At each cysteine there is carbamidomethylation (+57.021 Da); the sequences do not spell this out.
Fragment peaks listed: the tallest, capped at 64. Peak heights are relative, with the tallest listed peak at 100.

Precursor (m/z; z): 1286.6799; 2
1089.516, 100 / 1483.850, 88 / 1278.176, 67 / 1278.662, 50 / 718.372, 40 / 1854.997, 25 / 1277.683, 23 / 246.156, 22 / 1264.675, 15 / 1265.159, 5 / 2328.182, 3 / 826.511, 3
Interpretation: RVILSKENTTIIDGAGADTEIEAR - 60% / something unlisted - 40%
Neutral mass: 2571.345 Da
Matched peaks: y2 (246.156), y6 (718.372), b7 (826.511), y11 (1089.516), parent-H2O++ (1277.683), parent-NH3++ (1278.176), b13 (1483.850), b18 (1854.997)

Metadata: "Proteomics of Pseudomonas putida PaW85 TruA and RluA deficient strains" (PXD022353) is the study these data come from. The analysed material came from Pseudomonas putida KT2440. Sample conditions: strain: PaW85 (KT2440 isogenic); material: whole cells; genotype: truA deletion; medium: M9 glucose + casamino acids; time: mid-log phase. The enzyme used for digestion was trypsin. These spectra were measured on LTQ Orbitrap XL.